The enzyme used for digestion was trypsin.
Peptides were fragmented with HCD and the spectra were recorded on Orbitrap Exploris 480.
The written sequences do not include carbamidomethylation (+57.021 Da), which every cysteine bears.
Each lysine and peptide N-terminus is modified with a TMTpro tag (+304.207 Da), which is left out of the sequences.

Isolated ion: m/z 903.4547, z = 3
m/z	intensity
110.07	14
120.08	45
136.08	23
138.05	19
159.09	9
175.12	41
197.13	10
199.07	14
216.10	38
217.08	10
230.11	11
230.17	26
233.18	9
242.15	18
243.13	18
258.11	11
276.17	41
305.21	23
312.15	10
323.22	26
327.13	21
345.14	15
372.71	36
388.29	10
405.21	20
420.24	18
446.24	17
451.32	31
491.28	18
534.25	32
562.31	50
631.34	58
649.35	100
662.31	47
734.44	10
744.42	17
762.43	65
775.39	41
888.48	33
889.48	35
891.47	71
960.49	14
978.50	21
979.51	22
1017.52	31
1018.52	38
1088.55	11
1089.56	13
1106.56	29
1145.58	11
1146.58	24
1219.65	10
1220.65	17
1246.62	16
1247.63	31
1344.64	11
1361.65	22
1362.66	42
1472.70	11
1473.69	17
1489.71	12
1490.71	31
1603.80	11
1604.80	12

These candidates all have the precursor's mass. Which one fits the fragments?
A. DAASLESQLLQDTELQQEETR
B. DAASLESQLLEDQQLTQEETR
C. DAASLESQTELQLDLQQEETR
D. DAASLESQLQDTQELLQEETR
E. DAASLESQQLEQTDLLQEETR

The answer is D. Count the b and y ions that match: 15 for A, 15 for B, 13 for C, 21 for D and 17 for E.

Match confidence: 99%
Ions assigned:
- b4, 649.35
- b6, 891.47
- b5, 762.43
- b4-H2O, 631.34
- b3, 562.31
- y5, 662.31
- y6, 775.39
- y1, 175.12
- y2, 276.17
- int(SQ), 216.10
- y8 13C, 1018.52
- y7 13C, 889.48
- y7, 888.48
- y4, 534.25
- y8, 1017.52
- b8, 1106.56
- intact tag, 305.21
- y11, 1361.65
- b7 13C, 979.51
- int(ESQ-H2O), 327.13
- b7, 978.50
- y3, 405.21
- b2, 491.28
- int(LE), 243.13
- b1, 420.24
- int(QL), 242.15
- b5-H2O, 744.42
- y10, 1246.62
- int(ESQ), 345.14
- int(ES-H2O), 199.07
- b7-H2O, 960.49
- b8-H2O 13C, 1089.56
- y12, 1489.71
- int(TQ), 230.11
- int(QE), 258.11
- b8-H2O, 1088.55
- y9, 1145.58
- int(ES), 217.08
- b9, 1219.65
- a5, 734.44